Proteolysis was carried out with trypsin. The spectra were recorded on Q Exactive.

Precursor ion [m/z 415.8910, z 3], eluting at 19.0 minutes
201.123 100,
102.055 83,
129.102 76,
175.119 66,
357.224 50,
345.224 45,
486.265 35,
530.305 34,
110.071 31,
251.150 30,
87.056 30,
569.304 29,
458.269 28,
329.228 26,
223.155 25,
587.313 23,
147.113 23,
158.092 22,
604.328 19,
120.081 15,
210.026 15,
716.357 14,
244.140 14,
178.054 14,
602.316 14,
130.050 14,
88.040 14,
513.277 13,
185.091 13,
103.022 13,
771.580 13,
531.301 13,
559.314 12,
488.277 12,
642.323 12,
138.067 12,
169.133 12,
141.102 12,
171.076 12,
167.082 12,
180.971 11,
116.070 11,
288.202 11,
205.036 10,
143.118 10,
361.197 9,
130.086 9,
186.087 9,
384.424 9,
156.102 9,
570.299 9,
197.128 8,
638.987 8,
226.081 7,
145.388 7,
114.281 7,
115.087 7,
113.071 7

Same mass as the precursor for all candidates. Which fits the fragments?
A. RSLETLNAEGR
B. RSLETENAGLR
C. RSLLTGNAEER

The answer is RSLETENAGLR, option B. A count of matched b and y ions gives 5 for A, 9 for B and 3 for C.

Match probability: 99%
Fragment annotation: imm. N at 87.06; imm. E at 102.06; y(1)-NH3 at 158.09; y(1) at 175.12; b(2) at 244.14; y(2) at 288.20; a(3) at 329.23; y(3) at 345.22; b(3) at 357.22; a(4) at 458.27; b(4) at 486.27; y(5)-NH3 at 513.28; y(5) at 530.31; b(5)-H2O at 569.30; b(5) at 587.31; y(6)-NH3 at 642.32; b(6) at 716.36